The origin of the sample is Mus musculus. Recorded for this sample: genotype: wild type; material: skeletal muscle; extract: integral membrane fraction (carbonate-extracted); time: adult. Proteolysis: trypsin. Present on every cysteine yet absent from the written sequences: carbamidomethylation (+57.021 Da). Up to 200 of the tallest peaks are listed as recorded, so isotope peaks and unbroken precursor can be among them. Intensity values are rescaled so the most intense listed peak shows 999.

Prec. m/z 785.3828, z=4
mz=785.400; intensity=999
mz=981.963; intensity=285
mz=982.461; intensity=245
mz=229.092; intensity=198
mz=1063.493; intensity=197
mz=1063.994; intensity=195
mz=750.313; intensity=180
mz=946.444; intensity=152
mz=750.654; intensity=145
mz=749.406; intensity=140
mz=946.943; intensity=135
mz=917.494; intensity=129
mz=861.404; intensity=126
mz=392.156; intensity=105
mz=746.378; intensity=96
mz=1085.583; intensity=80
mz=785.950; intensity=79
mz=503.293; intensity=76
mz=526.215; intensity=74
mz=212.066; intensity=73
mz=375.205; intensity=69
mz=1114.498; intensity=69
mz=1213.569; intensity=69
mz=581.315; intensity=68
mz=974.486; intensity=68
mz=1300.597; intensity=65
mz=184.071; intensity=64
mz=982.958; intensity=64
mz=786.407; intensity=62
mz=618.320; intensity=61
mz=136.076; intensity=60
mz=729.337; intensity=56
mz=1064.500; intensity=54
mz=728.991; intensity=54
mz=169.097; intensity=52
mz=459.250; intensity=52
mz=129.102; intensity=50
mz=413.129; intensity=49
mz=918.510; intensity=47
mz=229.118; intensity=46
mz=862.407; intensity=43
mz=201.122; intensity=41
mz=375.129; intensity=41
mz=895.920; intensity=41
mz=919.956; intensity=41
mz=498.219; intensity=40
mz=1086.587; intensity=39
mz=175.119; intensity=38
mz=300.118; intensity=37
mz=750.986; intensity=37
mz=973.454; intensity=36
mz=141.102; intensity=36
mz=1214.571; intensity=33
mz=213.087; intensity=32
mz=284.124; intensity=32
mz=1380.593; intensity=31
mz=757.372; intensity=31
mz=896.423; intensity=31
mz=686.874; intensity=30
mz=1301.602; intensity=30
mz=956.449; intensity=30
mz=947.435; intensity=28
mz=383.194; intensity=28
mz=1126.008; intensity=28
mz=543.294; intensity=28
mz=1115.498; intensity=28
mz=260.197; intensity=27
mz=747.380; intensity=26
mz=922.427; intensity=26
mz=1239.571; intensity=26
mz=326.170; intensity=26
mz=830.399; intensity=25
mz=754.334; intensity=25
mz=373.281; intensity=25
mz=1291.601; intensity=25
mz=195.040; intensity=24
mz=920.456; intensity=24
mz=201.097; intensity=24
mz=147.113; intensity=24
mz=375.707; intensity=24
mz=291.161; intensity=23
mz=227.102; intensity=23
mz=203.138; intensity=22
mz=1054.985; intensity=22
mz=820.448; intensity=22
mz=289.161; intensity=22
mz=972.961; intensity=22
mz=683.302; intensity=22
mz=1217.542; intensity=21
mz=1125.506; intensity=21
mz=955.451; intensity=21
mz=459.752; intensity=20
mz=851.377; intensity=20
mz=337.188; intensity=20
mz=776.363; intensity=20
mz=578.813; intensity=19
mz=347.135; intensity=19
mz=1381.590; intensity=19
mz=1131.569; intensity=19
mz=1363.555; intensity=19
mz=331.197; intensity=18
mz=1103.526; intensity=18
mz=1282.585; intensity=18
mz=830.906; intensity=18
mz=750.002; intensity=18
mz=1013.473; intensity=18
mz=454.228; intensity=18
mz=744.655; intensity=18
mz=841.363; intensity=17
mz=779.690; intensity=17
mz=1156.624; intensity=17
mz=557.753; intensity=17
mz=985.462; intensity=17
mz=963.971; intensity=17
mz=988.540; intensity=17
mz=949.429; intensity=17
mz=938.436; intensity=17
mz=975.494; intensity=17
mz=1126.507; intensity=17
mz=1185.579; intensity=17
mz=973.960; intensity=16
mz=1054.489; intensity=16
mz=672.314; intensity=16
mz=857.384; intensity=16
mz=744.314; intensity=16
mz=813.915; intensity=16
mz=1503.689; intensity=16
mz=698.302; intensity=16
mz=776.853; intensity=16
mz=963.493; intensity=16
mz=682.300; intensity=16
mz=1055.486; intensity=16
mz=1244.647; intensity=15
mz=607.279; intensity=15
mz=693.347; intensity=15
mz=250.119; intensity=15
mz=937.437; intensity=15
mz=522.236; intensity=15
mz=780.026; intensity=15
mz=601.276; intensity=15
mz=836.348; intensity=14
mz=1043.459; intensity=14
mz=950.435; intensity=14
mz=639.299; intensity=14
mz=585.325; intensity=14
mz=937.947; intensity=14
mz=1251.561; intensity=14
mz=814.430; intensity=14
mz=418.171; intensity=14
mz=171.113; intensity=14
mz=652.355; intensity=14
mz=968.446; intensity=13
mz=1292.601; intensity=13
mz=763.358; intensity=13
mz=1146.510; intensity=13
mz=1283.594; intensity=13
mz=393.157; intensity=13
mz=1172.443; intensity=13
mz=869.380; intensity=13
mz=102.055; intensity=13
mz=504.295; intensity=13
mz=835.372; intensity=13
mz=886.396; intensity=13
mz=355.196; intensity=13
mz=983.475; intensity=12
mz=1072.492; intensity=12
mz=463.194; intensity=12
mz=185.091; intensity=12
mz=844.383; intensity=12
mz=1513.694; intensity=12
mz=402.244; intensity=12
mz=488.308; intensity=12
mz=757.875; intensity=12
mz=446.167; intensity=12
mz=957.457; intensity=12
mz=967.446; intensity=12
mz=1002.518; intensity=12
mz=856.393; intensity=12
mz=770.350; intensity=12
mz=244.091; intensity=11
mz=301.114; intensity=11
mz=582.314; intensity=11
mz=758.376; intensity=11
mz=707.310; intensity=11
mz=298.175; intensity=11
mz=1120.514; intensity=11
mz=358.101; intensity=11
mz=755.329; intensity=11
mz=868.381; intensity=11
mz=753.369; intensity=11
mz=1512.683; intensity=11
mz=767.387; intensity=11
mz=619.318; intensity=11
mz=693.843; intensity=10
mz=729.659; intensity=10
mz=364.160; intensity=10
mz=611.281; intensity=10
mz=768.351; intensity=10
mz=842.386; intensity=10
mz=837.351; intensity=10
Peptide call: VEEDEVRDAAVSPDLGAGGDAPAPAPAPAHTR [90%]
Share of listed intensity explained: 21%
Cleavages seen: 17 of 31
Protein: Diacylglycerol O-acyltransferase 1 (Dgat1, Q9Z2A7)
Location: 29-60
Species: Mus musculus
Neutral mass: 3137.502 Da
Order not fixed by the main ion series: V1-E2, E3-A9, P13-D14, G16-A17, G18-D20, P28-T31
Annotation: 102.06 [immonium E]; 175.12 [y1]; 201.12 [a2]; 229.12 [b2]; 244.09 [internal GDA]; 284.12 [internal DAP]; 291.16 [y5²⁺]; 300.12 [internal SPD]; 301.11 [internal AGGD]; 326.17 [internal PDL]; 337.19 [internal APAP]; 355.20 [internal AVSP]; 375.21 [y7²⁺]; 375.71 [y7²⁺ iso1]; 383.19 [internal PDLG]; 454.23 [internal PDLGA]; 459.25 [y9²⁺]; 459.75 [y9²⁺ iso1]; 522.24 [b9²⁺]; 543.29 [y11²⁺]; 557.75 [b10²⁺]; 578.81 [y12²⁺]; 581.32 [y5]; 582.31 [y5 iso1]; 607.28 [b11²⁺]; 652.36 [y6]; 693.35 [y15²⁺]; 693.84 [y15²⁺ iso1]; 749.41 [y7]; 757.37 [y17²⁺]; 757.88 [y17²⁺ iso1]; 758.38 [y17²⁺ iso2]; 813.92 [y18²⁺]; 820.45 [y8]; 917.49 [y9]; 919.96 [y20²⁺]; 920.46 [y20²⁺ iso1]; 988.54 [y10]; 1043.46 [b9]; 1085.58 [y11]; 1086.59 [y11 iso1]; 1114.50 [b10]; 1115.50 [b10 iso1]; 1156.62 [y12]; 1185.58 [a11]; 1213.57 [b11]; 1214.57 [b11 iso1]; 1282.59 [b12-H2O]; 1283.59 [b12-H2O iso1]; 1300.60 [b12]; 1301.60 [b12 iso1]; 1512.68 [b14]; 1513.69 [b14 iso1]
Further peaks fit a co-eluting peptide: NNYATMRPDSTEIDQDTINR (3+), giving 229.09 [b2]; 289.16 [y2]; 392.16 [b3]; 402.24 [y3]; 463.19 [b4]; 503.29 [y4]; 618.32 [y5]; 746.38 [y6]; 851.38 [b7]; 861.40 [y7]; 974.49 [y8]; 1103.53 [y9]; 1291.60 [y11]; 1503.69 [y13]